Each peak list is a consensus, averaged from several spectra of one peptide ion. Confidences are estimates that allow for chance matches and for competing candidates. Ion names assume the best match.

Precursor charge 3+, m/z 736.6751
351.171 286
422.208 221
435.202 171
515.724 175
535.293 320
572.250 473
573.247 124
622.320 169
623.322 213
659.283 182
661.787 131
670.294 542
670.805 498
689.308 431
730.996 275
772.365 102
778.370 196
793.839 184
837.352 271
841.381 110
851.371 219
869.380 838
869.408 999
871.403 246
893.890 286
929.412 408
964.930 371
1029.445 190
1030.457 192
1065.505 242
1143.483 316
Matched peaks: 435.202 [y3], 572.250 [y4], 659.283 [y5], 772.365 [y6], 869.408 [y7], 1029.445 [y8], 1143.483 [y9], 793.839 [y13²⁺], 837.352 [y14²⁺], 893.890 [y15²⁺], 929.412 [y16²⁺], 964.930 [y17²⁺], 689.308 [y18³⁺], 351.171 [b4], 422.208 [b5], 535.293 [b6], 622.320 [b7], 869.380 [b9], 1065.505 [b11], 670.294 [b13²⁺], 851.371 [b9-H2O], 841.381 [a9], 730.996 [precursor-NH3³⁺], 573.247 [y4+i], 670.805 [b13²⁺+i], 1030.457 [y8+i]
Proposed peptide: AAHAALSSC(cam)PVNC(cam)PLSHMER, probability 99%
Mods: carbamidomethylation on C9 and carbamidomethylation on C13
Chemical formula: C90H146N30O29S3
Monoisotopic mass: 2207.0034 Da
Matched intensity: 90%
Bond coverage: 14 of 19
Order not shown by the fragments: S8-C9, P10-V11, M18-R20

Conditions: The biological material was derived from Zea mays. Fragmentation was done with CID.